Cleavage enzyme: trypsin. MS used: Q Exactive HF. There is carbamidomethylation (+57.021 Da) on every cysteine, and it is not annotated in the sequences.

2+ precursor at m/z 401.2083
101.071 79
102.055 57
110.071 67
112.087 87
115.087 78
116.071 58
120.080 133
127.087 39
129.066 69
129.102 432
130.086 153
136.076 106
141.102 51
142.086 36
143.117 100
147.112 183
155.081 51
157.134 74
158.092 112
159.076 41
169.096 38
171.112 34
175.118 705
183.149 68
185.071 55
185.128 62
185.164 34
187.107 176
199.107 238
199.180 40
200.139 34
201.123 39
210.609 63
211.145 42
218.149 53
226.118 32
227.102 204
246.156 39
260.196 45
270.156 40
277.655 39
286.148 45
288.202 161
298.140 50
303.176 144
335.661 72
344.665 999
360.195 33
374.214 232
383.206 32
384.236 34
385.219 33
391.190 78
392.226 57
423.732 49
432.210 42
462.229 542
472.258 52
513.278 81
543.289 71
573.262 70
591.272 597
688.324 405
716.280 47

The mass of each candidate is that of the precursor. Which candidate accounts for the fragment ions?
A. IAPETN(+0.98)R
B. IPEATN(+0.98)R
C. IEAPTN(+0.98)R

B, namely IPEATN(+0.98)R. b and y ions with a match: 5 for A, 7 for B and 4 for C.

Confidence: 99%
Peak labels: imm(E) at 102.055, imm(R-NH3) at 112.087, y1-NH3 at 158.092, y1 at 175.118, a2 at 183.149, internal PE-CO at 199.107, b2 at 211.145, internal PE at 227.102, internal PEA at 298.140, y6-H2O 2+ at 335.661, y6 2+ at 344.665, y3 at 391.190, y4 at 462.229, y5-H2O at 573.262, y5 at 591.272, y6 at 688.324